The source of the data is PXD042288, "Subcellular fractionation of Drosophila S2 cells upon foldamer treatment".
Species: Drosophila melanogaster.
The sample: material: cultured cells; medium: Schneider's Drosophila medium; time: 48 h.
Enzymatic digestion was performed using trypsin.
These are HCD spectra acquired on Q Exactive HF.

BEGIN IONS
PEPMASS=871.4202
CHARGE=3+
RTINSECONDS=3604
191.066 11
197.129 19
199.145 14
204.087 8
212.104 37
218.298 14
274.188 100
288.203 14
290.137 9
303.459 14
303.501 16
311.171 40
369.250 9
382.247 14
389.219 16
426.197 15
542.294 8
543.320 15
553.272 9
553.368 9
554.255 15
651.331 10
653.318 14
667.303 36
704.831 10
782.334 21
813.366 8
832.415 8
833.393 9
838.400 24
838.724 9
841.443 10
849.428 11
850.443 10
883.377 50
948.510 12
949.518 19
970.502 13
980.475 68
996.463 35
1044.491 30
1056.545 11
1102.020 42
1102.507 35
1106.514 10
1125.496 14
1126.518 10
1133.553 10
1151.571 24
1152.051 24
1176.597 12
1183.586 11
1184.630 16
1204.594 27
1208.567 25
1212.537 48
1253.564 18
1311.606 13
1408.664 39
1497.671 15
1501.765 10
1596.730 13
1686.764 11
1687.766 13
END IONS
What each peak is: no assignments
Putative IDs: no peptide assigned
Neutral mass: 2611.239 Da